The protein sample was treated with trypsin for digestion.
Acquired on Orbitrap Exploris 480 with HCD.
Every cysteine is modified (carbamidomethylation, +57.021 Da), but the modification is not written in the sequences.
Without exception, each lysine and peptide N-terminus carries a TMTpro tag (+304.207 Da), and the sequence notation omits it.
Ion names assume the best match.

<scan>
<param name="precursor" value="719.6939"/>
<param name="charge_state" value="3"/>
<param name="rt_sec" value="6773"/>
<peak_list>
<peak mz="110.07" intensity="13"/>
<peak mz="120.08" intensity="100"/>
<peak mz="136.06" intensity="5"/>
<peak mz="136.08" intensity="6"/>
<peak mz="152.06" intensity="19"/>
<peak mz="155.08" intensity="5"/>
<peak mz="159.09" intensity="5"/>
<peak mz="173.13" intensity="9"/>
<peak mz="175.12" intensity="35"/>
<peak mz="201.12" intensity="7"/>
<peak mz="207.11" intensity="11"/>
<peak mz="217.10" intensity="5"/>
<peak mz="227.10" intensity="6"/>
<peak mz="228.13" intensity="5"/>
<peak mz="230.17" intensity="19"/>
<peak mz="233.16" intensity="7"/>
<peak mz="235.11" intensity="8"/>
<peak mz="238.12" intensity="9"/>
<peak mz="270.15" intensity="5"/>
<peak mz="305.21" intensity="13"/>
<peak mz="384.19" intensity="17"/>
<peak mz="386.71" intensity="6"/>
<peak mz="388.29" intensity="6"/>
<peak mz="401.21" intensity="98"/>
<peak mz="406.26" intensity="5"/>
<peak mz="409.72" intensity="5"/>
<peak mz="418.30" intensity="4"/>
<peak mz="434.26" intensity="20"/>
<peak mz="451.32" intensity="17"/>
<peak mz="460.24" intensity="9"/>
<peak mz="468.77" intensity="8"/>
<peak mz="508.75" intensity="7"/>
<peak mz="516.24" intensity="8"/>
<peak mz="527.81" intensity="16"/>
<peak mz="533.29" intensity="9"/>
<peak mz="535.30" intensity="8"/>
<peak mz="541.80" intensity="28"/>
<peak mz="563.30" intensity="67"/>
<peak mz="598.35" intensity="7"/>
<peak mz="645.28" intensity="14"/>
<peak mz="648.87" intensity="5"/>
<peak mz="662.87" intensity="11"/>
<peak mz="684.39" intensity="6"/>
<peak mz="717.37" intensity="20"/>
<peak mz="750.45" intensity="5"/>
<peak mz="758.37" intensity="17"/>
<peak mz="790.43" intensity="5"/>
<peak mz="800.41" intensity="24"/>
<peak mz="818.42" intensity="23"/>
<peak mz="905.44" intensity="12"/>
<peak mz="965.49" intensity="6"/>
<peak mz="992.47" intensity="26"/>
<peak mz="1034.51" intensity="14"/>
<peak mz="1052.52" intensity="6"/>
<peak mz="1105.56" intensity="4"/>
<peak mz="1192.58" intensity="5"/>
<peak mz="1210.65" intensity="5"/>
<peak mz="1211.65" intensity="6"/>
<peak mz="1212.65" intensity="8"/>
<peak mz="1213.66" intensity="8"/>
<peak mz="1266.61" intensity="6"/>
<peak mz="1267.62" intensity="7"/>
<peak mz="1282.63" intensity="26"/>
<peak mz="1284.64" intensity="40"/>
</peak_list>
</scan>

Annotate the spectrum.
175.12: y1, 401.21: y3, 516.24: y4, 645.28: y5, 758.37: y6, 905.44: y7, 992.47: y8, 1105.56: y9, 1192.58: y10, 434.26: b1, 563.30: b2, 717.37: b4, 818.42: b5, 965.49: b6, 1052.52: b7, 384.19: y3-17, 800.41: b5-18, 1034.51: b7-18, 406.26: a1, 535.30: a2, 790.43: a5, 155.08: int. PG, 173.13: int. SI-28, 201.12: int. SI, 207.11: int. FS-28, 217.10: int. FS-18, 227.10: int. EP, 235.11: int. FS, 120.08: immonium F, 305.21: cleaved tag

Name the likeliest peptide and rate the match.
EEPGTFSISFIEDPER
Estimated probability: 99%
Close rivals: none

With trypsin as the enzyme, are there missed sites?
None were missed.

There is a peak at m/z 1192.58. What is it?
That peak, m/z 1192.58, is y10: the last 10 residues (SISFIEDPER), charge 1+.

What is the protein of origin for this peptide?
Pleckstrin homology domain-containing family J member 1 (PLEKHJ1, Q9NW61), residues 69 to 84.

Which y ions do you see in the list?
y1, y3, y4, y5, y6, y7, y8, y9 and y10.